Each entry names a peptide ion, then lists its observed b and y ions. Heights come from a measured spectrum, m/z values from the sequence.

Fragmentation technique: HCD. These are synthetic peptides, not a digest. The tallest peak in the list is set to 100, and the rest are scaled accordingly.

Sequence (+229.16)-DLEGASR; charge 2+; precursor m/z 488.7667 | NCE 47
m/z 175.119 (100) <y1>
m/z 262.151 (10) <y2>
m/z 345.197 (88) <b1>
m/z 390.210 (53) <y4>
m/z 458.281 (39) <b2>
m/z 519.252 (7) <y5>
m/z 587.324 (40) <b3>
m/z 632.336 (65) <y6>
m/z 644.345 (70) <b4>
m/z 715.382 (14) <b5>

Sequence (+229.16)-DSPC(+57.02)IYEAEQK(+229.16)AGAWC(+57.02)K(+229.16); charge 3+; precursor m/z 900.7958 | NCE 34
m/z 345.197 (100) <b1>
m/z 376.276 (43) <y1>
m/z 432.229 (64) <b2>
m/z 529.282 (2) <b3>
m/z 536.306 (39) <y2>
m/z 639.873 (11) <y7^2>
m/z 689.313 (34) <b4>
m/z 703.903 (27) <y8^2>
m/z 722.386 (30) <y3>
m/z 768.424 (11) <y9^2>
m/z 793.423 (11) <y4>
m/z 802.397 (34) <b5>
m/z 803.942 (25) <y10^2>
m/z 850.444 (43) <y5>
m/z 868.464 (16) <y11^2>
m/z 890.453 (30) <b11^2>
m/z 921.481 (43) <y6>
m/z 925.972 (16) <b12^2>
m/z 949.995 (16) <y12^2>
m/z 954.482 (14) <b13^2>
m/z 965.460 (18) <b6>
m/z 990.001 (11) <b14^2>
m/z 1006.537 (7) <y13^2>
m/z 1083.041 (5) <b15^2>
m/z 1086.553 (5) <y14^2>
m/z 1094.503 (25) <b7>
m/z 1135.079 (23) <y15^2>
m/z 1163.056 (5) <b16^2>
m/z 1165.540 (9) <b8>
m/z 1178.595 (16) <y16^2>
m/z 1278.739 (5) <y7>
m/z 1294.582 (11) <b9>
m/z 1406.798 (2) <y8>
m/z 1422.641 (5) <b10>
m/z 1606.878 (5) <y10>
m/z 1898.984 (2) <y12>

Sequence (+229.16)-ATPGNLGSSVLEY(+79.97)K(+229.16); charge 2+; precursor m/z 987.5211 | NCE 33
m/z 301.207 (43) <b1>
m/z 376.276 (54) <y1>
m/z 402.255 (100) <b2>
m/z 556.329 (7) <b4>
m/z 619.305 (26) <y2>
m/z 670.372 (23) <b5>
m/z 748.348 (15) <y3>
m/z 783.456 (22) <b6>
m/z 786.897 (20) <y12^2>
m/z 837.421 (14) <y13^2>
m/z 840.478 (7) <b7>
m/z 861.432 (28) <y4>
m/z 927.510 (9) <b8>
m/z 960.500 (9) <y5>
m/z 1014.542 (11) <b9>
m/z 1047.532 (10) <y6>
m/z 1113.610 (13) <b10>
m/z 1134.565 (10) <y7>
m/z 1191.586 (28) <y8>
m/z 1226.694 (11) <b11>
m/z 1355.737 (11) <b12>
m/z 1572.787 (39) <y12>

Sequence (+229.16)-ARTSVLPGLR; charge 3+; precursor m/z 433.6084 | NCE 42
m/z 175.119 (82) <y1>
m/z 221.642 (13) <y4^2>
m/z 229.158 (14) <b2^2>
m/z 279.682 (2) <b3^2>
m/z 288.203 (6) <y2>
m/z 323.198 (20) <b4^2>
m/z 345.224 (19) <y3>
m/z 372.732 (22) <b5^2>
m/z 429.274 (36) <b6^2>
m/z 442.277 (100) <y4>
m/z 457.308 (2) <b2>
m/z 477.800 (12) <b7^2>
m/z 506.311 (28) <b8^2>
m/z 555.361 (19) <y5>
m/z 562.853 (3) <b9^2>
m/z 645.388 (5) <b4>
m/z 654.430 (7) <y6>
m/z 741.462 (10) <y7>
m/z 744.457 (9) <b5>
m/z 842.509 (8) <y8>
m/z 857.541 (7) <b6>
m/z 1011.615 (3) <b8>

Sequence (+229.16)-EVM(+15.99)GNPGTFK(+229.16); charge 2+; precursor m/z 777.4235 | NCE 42
m/z 359.213 (100) <b1>
m/z 376.276 (40) <y1>
m/z 389.737 (2) <y5^2>
m/z 458.281 (36) <b2>
m/z 523.344 (26) <y2>
m/z 605.317 (3) <b3>
m/z 624.392 (10) <y3>
m/z 662.338 (2) <b4>
m/z 681.413 (8) <y4>
m/z 778.466 (56) <y5>
m/z 892.509 (4) <y6>
m/z 949.530 (8) <y7>

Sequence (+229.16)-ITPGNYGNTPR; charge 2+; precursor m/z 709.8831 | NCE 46
m/z 175.119 (52) <y1>
m/z 272.172 (63) <y2>
m/z 343.254 (100) <b1>
m/z 373.219 (7) <y3>
m/z 444.302 (69) <b2>
m/z 487.262 (5) <y4>
m/z 544.284 (10) <y5>
m/z 598.376 (21) <b4>
m/z 707.347 (9) <y6>
m/z 712.419 (50) <b5>
m/z 821.390 (4) <y7>
m/z 875.482 (5) <b6>
m/z 878.411 (11) <y8>
m/z 932.504 (10) <b7>
m/z 975.464 (23) <y9>
m/z 1046.547 (5) <b8>
m/z 1076.512 (6) <y10>
m/z 1244.647 (3) <b10>

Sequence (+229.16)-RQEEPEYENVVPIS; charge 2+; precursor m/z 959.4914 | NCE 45
m/z 219.134 (24) <y2>
m/z 316.187 (35) <y3>
m/z 386.271 (56) <b1>
m/z 514.324 (16) <y5>
m/z 581.291 (73) <b7^2>
m/z 643.372 (44) <b3>
m/z 645.812 (100) <b8^2>
m/z 702.833 (67) <b9^2>
m/z 772.415 (73) <b4>
m/z 998.510 (73) <b6>
m/z 1161.574 (16) <b7>
m/z 1290.616 (22) <b8>
m/z 1404.653 (16) <y12>

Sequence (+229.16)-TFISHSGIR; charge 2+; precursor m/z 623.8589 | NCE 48
m/z 175.119 (98) <y1>
m/z 288.203 (9) <y2>
m/z 331.218 (78) <b1>
m/z 345.224 (17) <y3>
m/z 408.234 (8) <b5^2>
m/z 432.257 (24) <y4>
m/z 451.750 (9) <b6^2>
m/z 478.286 (100) <b2>
m/z 480.261 (5) <b7^2>
m/z 569.315 (12) <y5>
m/z 591.370 (78) <b3>
m/z 656.347 (18) <y6>
m/z 678.402 (93) <b4>
m/z 769.432 (10) <y7>
m/z 815.461 (4) <b5>
m/z 916.500 (11) <y8>

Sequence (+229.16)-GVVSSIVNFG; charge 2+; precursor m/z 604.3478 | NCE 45
m/z 223.108 (19) <y2>
m/z 287.192 (12) <b1>
m/z 386.260 (55) <b2>
m/z 485.328 (39) <b3>
m/z 572.361 (45) <b4>
m/z 659.393 (100) <b5>
m/z 772.477 (23) <b6>
m/z 871.545 (7) <b7>

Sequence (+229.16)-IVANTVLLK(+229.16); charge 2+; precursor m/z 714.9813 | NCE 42
m/z 343.254 (100) <b1>
m/z 376.276 (59) <y1>
m/z 442.323 (56) <b2>
m/z 489.360 (42) <y2>
m/z 513.360 (30) <b3>
m/z 602.444 (38) <y3>
m/z 627.403 (28) <b4>
m/z 701.512 (13) <y4>
m/z 728.450 (38) <b5>
m/z 802.560 (9) <y5>
m/z 827.519 (26) <b6>
m/z 916.603 (9) <y6>
m/z 940.603 (19) <b7>
m/z 987.640 (12) <y7>
m/z 1053.687 (6) <b8>
m/z 1086.708 (10) <y8>